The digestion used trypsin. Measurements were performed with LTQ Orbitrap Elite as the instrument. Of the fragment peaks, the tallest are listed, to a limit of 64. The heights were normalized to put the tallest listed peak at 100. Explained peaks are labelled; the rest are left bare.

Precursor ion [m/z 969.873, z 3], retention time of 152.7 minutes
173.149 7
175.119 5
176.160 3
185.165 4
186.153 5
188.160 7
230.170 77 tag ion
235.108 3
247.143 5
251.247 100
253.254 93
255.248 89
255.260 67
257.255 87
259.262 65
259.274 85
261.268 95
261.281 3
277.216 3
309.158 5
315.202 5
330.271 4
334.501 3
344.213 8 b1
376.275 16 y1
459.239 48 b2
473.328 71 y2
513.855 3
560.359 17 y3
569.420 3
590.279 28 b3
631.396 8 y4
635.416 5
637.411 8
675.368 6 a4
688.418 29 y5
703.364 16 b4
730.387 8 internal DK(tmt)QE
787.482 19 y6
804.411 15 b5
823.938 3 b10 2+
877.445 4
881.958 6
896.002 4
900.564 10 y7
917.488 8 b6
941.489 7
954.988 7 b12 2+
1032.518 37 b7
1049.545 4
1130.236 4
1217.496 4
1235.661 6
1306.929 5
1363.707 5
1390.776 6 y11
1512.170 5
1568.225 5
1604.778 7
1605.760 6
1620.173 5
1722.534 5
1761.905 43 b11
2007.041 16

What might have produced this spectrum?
{"(tmt)-NDMLTLDK(tmt)QEDFVLVGASPK(tmt)": "99%"}

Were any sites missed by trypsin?
1: after K8.

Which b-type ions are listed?
b1, b2, b3, b4, b5, b6, b7, b10, b11 and b12.

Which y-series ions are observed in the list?
y1, y2, y3, y4, y5, y6, y7 and y11.